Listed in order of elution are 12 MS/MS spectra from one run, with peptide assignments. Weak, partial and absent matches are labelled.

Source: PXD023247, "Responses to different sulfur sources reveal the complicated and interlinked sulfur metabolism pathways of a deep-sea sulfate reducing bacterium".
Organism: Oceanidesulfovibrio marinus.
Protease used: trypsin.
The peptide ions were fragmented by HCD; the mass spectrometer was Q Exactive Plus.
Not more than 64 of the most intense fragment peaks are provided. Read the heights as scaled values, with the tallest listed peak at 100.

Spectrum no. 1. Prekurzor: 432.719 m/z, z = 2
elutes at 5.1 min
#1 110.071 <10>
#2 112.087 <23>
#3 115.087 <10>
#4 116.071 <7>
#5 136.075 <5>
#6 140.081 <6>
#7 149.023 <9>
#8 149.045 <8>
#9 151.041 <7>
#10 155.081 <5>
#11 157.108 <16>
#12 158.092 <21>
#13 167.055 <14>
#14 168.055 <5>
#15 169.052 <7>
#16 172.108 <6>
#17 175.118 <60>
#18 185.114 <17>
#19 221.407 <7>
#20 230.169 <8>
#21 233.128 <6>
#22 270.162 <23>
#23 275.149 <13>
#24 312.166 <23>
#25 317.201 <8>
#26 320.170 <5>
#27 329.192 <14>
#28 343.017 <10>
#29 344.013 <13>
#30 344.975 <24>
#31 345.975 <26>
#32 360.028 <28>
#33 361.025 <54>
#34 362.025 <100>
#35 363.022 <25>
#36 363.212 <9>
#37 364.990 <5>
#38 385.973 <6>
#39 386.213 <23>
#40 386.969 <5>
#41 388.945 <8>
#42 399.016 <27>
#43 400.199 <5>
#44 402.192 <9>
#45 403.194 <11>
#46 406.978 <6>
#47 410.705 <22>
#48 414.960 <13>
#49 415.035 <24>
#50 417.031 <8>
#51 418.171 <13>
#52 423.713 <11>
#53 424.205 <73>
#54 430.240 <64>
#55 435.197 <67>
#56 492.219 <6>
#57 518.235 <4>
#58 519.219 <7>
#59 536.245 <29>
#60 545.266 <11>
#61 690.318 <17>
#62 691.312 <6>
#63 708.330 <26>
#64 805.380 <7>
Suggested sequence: RYDTPGR (very high)
Formula: C36H57N13O12
Explained intensity: 43%
Backbone bonds with an ion: 5 of 6
Fragment annotation: [(424.205, "prec-NH3^2+"), (435.197, "b_3"), (430.240, "y_4"), (175.118, "y_1"), (536.245, "b_4"), (708.330, "y_6"), (112.087, "R-NH3 immonium"), (312.166, "y_3-NH3"), (158.092, "y_1-NH3"), (690.318, "b_6"), (157.108, "y_1-H2O"), (329.192, "y_3"), (418.171, "b_3-NH3"), (423.713, "prec-H2O^2+"), (545.266, "y_5"), (519.219, "b_4-NH3"), (320.170, "b_2"), (136.075, "Y immonium"), (518.235, "b_4-H2O")]

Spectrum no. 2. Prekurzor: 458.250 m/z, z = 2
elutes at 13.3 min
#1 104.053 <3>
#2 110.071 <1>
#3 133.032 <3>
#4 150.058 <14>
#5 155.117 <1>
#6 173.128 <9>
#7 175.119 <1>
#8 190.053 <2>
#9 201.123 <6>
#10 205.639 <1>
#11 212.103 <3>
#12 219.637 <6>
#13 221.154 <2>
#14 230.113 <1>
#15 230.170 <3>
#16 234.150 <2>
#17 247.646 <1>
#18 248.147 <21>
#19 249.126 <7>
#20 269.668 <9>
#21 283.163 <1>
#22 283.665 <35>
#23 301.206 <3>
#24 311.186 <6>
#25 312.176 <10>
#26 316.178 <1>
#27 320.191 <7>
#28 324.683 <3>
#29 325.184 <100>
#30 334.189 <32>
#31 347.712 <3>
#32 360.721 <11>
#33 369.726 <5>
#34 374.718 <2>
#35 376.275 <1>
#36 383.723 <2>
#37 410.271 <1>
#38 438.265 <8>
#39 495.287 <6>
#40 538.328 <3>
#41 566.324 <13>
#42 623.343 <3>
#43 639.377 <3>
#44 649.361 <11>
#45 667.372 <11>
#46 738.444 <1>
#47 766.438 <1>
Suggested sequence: (tmt)-AHGATVM (very high)
Formula: C36[13C]4H67N10[15N]O11S
Explained intensity: 73%
Backbone bonds with an ion: 6 of 6
Cleavage: one end was not made by the enzyme
Fragment annotation: [(325.184, "b_5-H2O^2+"), (283.665, "b_4^2+"), (334.189, "b_5^2+"), (150.058, "y_1"), (566.324, "b_4"), (649.361, "b_5-H2O"), (667.372, "b_5"), (173.128, "int(TV-CO)"), (438.265, "b_2"), (249.126, "y_2"), (201.123, "int(TV)"), (495.287, "b_3"), (538.328, "a_4"), (301.206, "b_1"), (212.103, "int(GAT-H2O)"), (104.053, "M immonium"), (230.170, "whole tag"), (639.377, "a_5"), (374.718, "b_6-H2O^2+"), (383.723, "b_6^2+"), (110.071, "H immonium"), (410.271, "a_2"), (766.438, "b_6"), (230.113, "int(GAT)"), (738.444, "a_6")]

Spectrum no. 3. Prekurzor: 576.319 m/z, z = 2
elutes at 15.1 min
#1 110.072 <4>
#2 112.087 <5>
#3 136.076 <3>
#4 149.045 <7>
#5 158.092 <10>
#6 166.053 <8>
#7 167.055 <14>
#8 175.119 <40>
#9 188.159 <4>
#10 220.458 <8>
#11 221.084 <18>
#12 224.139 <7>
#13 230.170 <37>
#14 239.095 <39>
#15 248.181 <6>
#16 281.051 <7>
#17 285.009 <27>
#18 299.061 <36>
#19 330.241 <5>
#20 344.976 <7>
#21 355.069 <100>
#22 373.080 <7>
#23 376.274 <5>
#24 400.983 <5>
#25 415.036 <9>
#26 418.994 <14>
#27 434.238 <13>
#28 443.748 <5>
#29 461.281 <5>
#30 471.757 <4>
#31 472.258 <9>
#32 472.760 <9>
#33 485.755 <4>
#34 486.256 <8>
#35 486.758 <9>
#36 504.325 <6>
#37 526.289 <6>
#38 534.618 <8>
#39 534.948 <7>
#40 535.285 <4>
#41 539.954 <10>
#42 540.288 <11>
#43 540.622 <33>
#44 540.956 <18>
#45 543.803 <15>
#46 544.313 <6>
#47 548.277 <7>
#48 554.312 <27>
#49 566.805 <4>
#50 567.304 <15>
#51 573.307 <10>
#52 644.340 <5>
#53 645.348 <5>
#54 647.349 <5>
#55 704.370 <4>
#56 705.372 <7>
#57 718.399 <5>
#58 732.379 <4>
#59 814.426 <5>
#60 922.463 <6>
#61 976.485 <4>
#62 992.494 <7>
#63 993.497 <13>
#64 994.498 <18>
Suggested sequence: unknown

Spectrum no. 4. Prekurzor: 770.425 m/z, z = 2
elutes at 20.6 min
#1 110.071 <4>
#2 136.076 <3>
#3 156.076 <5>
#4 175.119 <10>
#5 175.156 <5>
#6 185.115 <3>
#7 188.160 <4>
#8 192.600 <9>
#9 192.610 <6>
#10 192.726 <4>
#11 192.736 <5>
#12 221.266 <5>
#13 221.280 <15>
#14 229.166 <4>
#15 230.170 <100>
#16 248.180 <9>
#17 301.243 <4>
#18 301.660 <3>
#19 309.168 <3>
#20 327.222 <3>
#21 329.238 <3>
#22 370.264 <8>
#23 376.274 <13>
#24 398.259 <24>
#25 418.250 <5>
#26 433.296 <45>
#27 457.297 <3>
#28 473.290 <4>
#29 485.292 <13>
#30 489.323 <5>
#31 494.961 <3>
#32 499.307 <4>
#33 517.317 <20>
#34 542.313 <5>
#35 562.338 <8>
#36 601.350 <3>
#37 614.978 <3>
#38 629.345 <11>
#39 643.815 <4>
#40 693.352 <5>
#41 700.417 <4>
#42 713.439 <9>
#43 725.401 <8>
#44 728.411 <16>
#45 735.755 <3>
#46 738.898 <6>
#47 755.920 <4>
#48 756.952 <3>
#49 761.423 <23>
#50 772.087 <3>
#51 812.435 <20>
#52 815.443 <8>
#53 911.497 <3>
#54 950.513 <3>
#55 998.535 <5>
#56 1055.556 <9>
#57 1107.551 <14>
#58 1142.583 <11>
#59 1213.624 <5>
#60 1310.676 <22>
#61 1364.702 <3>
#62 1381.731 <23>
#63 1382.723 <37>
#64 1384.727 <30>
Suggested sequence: (tmt)-PASGSVSYEGK(tmt) (very high)
Formula: C62[13C]8H112N14[15N]2O22
Explained intensity: 55%
Backbone bonds with an ion: 10 of 10
Fragment annotation: [(230.170, "whole tag"), (433.296, "y_2"), (398.259, "b_2"), (761.423, "prec-H2O^2+"), (812.435, "y_5"), (728.411, "b_6"), (1107.551, "b_9"), (376.274, "y_1"), (485.292, "b_3"), (629.345, "b_5"), (1142.583, "y_9"), (1055.556, "y_8"), (562.338, "y_3"), (815.443, "b_7"), (725.401, "y_4"), (370.264, "a_2"), (998.535, "y_7"), (1213.624, "y_10"), (542.313, "b_4"), (700.417, "a_6"), (911.497, "y_6"), (136.076, "Y immonium"), (457.297, "a_3"), (601.350, "a_5"), (327.222, "b_1")]

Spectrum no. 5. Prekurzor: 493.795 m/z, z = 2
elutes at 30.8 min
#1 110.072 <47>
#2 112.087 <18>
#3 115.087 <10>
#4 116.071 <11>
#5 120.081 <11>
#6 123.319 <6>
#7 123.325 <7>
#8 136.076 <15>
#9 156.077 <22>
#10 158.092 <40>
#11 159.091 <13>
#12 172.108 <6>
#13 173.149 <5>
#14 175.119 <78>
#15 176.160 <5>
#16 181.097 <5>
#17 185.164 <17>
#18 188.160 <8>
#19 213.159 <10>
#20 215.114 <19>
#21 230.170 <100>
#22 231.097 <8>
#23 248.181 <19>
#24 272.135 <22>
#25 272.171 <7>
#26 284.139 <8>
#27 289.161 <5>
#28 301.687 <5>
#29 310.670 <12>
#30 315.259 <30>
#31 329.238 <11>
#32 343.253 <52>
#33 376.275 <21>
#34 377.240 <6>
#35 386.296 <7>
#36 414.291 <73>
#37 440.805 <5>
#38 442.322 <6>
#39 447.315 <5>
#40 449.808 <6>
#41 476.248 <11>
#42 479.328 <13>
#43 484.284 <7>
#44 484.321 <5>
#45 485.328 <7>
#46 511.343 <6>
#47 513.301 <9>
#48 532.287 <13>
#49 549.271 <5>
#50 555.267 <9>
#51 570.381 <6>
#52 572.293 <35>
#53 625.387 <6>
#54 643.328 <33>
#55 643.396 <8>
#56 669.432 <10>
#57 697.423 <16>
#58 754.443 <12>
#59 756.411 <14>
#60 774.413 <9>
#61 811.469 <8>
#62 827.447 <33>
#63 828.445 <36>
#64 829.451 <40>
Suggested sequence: (tmt)-LAPWGGR selected as M+1 (very high)
Formula: C43[13C]4H73N12[15N]O10
Explained intensity: 54%
Backbone bonds with an ion: 6 of 6
Fragment annotation: [(230.170, "whole tag"), (175.119, "y_1"), (414.291, "b_2"), (343.253, "b_1"), (158.092, "y_1-NH3"), (572.293, "y_5"), (643.328, "y_6"), (315.259, "a_1"), (272.135, "y_3-NH3"), (215.114, "y_2-NH3"), (112.087, "R-NH3 immonium"), (697.423, "b_4"), (159.091, "W immonium"), (754.443, "b_5"), (669.432, "a_4"), (555.267, "y_5-NH3"), (811.469, "b_6"), (284.139, "int(PW)"), (484.284, "prec-H2O^2+"), (386.296, "a_2"), (511.343, "b_3"), (289.161, "y_3")]

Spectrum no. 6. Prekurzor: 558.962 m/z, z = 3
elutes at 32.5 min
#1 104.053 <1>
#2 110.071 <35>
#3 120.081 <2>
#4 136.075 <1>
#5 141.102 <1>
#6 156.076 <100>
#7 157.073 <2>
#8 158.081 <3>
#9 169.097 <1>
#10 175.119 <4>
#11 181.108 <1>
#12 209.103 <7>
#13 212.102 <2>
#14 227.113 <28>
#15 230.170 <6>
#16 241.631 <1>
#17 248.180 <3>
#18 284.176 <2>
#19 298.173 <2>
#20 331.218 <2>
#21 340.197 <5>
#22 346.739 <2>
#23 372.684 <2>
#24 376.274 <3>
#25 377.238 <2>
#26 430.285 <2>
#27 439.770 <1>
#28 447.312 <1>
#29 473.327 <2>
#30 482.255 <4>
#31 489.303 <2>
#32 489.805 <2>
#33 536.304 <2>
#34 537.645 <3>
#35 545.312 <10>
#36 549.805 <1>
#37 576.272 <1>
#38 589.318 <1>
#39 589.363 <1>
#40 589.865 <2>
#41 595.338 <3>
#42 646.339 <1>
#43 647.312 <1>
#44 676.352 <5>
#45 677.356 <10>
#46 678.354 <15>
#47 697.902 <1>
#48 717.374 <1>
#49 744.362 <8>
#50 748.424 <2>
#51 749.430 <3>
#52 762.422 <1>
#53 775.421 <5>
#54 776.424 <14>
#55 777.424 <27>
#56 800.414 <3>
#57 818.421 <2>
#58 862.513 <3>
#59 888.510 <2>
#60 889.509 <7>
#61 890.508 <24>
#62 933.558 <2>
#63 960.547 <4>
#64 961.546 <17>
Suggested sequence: (tmt)-FPN(deam)GATLPANTADR (high)
Formula: C70[13C]4H116N19[15N]O24
Explained intensity: 9%
Backbone bonds with an ion: 9 of 13
Fragment annotation: [(744.362, "y_7"), (230.170, "whole tag"), (175.119, "y_1"), (800.414, "b_6-H2O"), (372.684, "y_7^2+"), (120.081, "F immonium"), (818.421, "b_6"), (377.238, "b_1"), (646.339, "b_4"), (717.374, "b_5"), (589.318, "b_3"), (576.272, "y_5"), (647.312, "y_6")]

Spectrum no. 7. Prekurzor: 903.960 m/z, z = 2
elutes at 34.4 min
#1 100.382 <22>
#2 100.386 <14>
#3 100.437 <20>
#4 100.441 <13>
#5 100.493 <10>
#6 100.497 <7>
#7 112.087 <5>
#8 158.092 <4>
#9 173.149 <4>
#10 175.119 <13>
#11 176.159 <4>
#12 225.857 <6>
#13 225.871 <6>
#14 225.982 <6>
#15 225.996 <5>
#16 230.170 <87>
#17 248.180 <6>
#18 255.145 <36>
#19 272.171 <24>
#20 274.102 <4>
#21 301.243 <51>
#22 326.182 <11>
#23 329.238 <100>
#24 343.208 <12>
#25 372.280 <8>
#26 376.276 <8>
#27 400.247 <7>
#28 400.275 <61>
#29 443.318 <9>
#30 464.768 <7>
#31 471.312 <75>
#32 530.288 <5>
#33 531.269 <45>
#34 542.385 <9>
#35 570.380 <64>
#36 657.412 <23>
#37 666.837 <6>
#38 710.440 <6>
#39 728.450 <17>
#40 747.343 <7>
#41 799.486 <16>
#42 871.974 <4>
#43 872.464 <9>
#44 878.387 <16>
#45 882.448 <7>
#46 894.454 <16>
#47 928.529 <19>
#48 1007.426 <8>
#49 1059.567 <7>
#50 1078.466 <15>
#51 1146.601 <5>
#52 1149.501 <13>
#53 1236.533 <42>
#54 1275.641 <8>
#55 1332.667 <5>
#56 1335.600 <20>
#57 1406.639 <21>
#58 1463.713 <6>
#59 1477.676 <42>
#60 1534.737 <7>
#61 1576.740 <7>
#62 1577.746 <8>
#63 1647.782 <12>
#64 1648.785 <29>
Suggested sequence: (tmt)-VAAVSAAEMSEGMAPR selected as M+1 (very high)
Formula: C72[13C]4H129N20[15N]O25S2
Explained intensity: 80%
Backbone bonds with an ion: 15 of 15
Fragment annotation: [(329.238, "b_1"), (230.170, "whole tag"), (471.312, "b_3"), (570.380, "b_4"), (400.275, "b_2"), (301.243, "a_1"), (531.269, "y_5"), (1236.533, "y_12"), (1477.676, "y_15"), (255.145, "y_2-NH3"), (272.171, "y_2"), (657.412, "b_5"), (1406.639, "y_14"), (1335.600, "y_13"), (928.529, "b_8"), (728.450, "b_6"), (894.454, "prec-H2O^2+"), (799.486, "b_7"), (878.387, "y_8"), (1078.466, "y_10"), (1149.501, "y_11"), (175.119, "y_1"), (343.208, "y_3"), (326.182, "y_3-NH3"), (443.318, "a_3"), (542.385, "a_4"), (1275.641, "b_11"), (372.280, "a_2"), (1007.426, "y_9"), (747.343, "y_7"), (1059.567, "b_9"), (1534.737, "b_14"), (710.440, "b_6-H2O"), (1463.713, "b_13"), (1146.601, "b_10"), (1332.667, "b_12"), (112.087, "R-NH3 immonium"), (274.102, "int(SEG)"), (158.092, "y_1-NH3")]

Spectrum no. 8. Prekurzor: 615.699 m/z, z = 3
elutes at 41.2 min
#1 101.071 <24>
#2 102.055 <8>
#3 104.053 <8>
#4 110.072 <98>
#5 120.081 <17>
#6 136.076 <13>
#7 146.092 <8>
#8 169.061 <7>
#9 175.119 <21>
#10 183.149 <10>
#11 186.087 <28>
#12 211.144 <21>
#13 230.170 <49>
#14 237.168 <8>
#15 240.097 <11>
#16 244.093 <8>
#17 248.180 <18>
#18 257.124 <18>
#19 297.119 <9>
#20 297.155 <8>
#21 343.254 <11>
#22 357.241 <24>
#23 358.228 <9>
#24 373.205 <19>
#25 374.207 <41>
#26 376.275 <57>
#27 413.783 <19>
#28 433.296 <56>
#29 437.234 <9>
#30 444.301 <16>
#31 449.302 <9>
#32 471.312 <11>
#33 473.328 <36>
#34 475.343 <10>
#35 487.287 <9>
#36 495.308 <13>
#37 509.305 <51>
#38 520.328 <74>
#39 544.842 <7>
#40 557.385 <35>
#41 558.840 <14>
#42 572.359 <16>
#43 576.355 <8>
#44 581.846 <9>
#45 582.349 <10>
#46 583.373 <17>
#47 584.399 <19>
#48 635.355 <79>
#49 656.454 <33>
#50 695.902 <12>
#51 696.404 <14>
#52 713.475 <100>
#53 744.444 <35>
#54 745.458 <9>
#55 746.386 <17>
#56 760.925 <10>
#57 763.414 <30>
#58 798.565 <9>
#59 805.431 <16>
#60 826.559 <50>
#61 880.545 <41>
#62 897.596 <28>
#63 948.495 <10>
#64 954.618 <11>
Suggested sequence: (tmt)-TILVGLAGQQN(deam)SGK(tmt) (very high)
Formula: C75[13C]8H143N19[15N]2O25
Explained intensity: 50%
Backbone bonds with an ion: 12 of 13
Fragment annotation: [(713.475, "b_5"), (635.355, "y_4"), (520.328, "y_3"), (376.275, "y_1"), (433.296, "y_2"), (826.559, "b_6"), (230.170, "whole tag"), (557.385, "b_3"), (656.454, "b_4"), (763.414, "y_5"), (897.596, "b_7"), (186.087, "int(GQ)"), (101.071, "Q immonium"), (373.205, "y_5-H2O^2+"), (257.124, "int(QQ)"), (746.386, "y_5-NH3"), (444.301, "b_2"), (954.618, "b_8"), (948.495, "y_7"), (437.234, "y_6-H2O^2+"), (798.565, "a_6"), (244.093, "int(QN(deam))")]

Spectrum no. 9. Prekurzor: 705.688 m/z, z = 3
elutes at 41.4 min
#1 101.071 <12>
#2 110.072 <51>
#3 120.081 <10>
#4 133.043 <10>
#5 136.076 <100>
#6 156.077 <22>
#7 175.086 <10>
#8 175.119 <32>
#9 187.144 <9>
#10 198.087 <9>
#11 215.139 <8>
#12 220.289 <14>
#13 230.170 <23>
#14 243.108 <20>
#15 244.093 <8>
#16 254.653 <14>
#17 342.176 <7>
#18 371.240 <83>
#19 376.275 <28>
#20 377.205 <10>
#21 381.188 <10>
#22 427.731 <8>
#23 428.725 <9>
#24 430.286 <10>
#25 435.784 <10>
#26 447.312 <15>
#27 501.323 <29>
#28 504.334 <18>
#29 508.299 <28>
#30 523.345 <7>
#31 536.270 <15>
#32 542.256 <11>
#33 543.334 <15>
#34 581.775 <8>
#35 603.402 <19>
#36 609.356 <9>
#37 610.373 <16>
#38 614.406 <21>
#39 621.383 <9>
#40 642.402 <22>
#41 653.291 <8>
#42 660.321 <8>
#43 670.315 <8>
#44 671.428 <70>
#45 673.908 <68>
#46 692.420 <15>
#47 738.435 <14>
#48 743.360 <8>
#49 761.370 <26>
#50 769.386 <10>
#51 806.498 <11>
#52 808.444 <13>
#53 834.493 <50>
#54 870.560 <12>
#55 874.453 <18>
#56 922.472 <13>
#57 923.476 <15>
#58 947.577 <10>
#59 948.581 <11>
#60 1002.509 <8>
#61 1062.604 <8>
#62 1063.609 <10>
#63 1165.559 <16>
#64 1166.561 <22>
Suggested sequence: (tmt)-M(ox)PADTLQC(cam)ALVQAEVSH (very high)
Formula: C86[13C]4H148N23[15N]O30S2
Explained intensity: 21%
Backbone bonds with an ion: 11 of 16
Cleavage: one end was not made by the enzyme
Fragment annotation: [(110.072, "H immonium"), (761.370, "b_5"), (230.170, "whole tag"), (156.077, "y_1"), (243.108, "y_2"), (874.453, "b_6"), (101.071, "Q immonium"), (542.256, "y_5"), (133.043, "C(cam) immonium"), (769.386, "y_7"), (377.205, "b_1"), (743.360, "b_5-H2O"), (1002.509, "b_7"), (670.315, "y_6"), (653.291, "y_6-NH3"), (660.321, "b_4"), (342.176, "y_3")]

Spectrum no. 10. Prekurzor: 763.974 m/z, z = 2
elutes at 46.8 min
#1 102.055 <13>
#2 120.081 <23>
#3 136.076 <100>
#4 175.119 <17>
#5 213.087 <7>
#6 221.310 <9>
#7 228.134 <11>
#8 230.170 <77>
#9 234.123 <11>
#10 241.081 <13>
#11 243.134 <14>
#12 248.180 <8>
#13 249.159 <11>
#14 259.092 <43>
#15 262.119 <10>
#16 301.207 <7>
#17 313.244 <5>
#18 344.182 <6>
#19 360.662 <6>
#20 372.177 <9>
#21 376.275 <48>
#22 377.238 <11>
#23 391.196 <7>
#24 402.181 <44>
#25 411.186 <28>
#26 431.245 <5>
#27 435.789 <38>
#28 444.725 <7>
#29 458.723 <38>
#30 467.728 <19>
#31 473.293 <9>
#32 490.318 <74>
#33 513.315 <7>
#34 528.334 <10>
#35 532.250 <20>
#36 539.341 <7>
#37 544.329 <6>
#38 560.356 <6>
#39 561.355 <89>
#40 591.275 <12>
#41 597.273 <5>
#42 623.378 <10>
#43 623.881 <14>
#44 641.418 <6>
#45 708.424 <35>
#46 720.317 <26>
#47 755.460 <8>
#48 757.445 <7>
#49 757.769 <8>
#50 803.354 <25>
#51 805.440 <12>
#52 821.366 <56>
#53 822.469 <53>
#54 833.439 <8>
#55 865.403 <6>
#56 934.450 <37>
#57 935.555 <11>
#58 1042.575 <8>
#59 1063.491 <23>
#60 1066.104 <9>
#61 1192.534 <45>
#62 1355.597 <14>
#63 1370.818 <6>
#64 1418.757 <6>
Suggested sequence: (tmt)-FIAQSLVYK(tmt) (high)
Formula: C68[13C]8H121N13[15N]2O17
Explained intensity: 33%
Backbone bonds with an ion: 5 of 8
Cleavage: one end was not made by the enzyme
Fragment annotation: [(136.076, "Y immonium"), (561.355, "b_3"), (230.170, "whole tag"), (490.318, "b_2"), (376.275, "y_1"), (120.081, "F immonium"), (377.238, "b_1"), (755.460, "prec-NH3^2+"), (539.341, "y_2")]

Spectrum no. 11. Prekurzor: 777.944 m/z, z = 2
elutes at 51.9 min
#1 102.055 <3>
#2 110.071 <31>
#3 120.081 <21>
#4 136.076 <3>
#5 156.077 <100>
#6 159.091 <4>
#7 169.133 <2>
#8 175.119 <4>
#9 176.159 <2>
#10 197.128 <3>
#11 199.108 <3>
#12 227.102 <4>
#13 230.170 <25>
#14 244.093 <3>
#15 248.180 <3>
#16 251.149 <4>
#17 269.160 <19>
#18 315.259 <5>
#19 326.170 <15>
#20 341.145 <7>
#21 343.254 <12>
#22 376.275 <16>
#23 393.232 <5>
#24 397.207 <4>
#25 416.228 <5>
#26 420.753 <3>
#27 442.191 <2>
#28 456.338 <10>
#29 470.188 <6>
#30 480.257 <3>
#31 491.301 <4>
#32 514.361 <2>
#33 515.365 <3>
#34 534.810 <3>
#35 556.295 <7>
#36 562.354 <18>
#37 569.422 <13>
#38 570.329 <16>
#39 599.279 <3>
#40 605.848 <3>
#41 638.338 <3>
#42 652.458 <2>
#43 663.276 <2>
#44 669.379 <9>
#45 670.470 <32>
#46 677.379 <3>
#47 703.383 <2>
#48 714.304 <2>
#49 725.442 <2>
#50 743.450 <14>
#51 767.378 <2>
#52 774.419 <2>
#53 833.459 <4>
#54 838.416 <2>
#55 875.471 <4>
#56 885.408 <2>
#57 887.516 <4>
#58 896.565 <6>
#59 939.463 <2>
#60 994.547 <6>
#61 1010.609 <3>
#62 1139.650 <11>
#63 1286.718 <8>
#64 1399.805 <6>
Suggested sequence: (tmt)-LLLTPENEFLH (very high)
Formula: C70[13C]4H116N15[15N]O20
Explained intensity: 65%
Backbone bonds with an ion: 9 of 10
Cleavage: one end was not made by the enzyme
Fragment annotation: [(156.077, "y_1"), (670.470, "b_4"), (110.071, "H immonium"), (230.170, "whole tag"), (120.081, "F immonium"), (269.160, "y_2"), (569.422, "b_3"), (343.254, "b_1"), (1139.650, "b_8"), (456.338, "b_2"), (1286.718, "b_9"), (341.145, "int(PEN)"), (896.565, "b_6"), (470.188, "int(PENE)"), (1399.805, "b_10"), (416.228, "y_3"), (315.259, "a_1"), (251.149, "y_2-H2O"), (227.102, "int(PE)"), (244.093, "int(EN)"), (1010.609, "b_7"), (199.108, "int(TP)"), (102.055, "E immonium"), (885.408, "y_7"), (652.458, "b_4-H2O"), (442.191, "int(TPEN)")]

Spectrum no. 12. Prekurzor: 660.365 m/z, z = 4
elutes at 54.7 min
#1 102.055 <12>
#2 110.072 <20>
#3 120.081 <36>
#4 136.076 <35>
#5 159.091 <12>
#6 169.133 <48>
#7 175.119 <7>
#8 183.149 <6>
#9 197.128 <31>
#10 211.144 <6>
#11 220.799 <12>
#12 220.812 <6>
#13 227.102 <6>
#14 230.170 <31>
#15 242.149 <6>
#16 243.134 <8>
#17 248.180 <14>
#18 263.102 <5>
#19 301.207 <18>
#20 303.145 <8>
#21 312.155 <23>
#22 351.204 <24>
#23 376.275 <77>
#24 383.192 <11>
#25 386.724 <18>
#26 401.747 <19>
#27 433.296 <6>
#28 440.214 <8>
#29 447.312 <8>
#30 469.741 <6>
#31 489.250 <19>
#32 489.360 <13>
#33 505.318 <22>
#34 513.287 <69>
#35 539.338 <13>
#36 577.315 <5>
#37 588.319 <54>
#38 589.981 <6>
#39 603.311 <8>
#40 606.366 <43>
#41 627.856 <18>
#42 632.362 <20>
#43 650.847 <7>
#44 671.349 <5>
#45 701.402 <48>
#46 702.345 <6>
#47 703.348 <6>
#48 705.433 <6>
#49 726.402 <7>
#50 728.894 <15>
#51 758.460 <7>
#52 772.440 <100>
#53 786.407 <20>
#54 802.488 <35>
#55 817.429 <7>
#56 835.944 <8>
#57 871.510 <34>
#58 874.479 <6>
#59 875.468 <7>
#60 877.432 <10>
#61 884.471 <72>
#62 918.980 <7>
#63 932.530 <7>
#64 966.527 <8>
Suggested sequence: (tmt)-GSDVLAVPVDAGYVLEPVTEK(tmt) + a sodium ion in place of a proton (+21.982 Da) (site open) (high)
Fragment annotation: [(772.440, "b_6"), (376.275, "y_1"), (884.471, "y_14^2+"), (588.319, "b_4"), (701.402, "b_5"), (169.133, "int(VP-CO)"), (606.366, "y_3"), (136.076, "Y immonium"), (802.488, "y_5"), (871.510, "b_7"), (230.170, "whole tag"), (197.128, "int(VP)"), (505.318, "y_2"), (786.407, "y_12^2+"), (489.250, "b_3"), (401.747, "y_5^2+"), (102.055, "E immonium"), (835.944, "y_13^2+"), (243.134, "int(LE)"), (875.468, "y_14-H2O^2+"), (227.102, "int(EP)"), (705.433, "y_4")]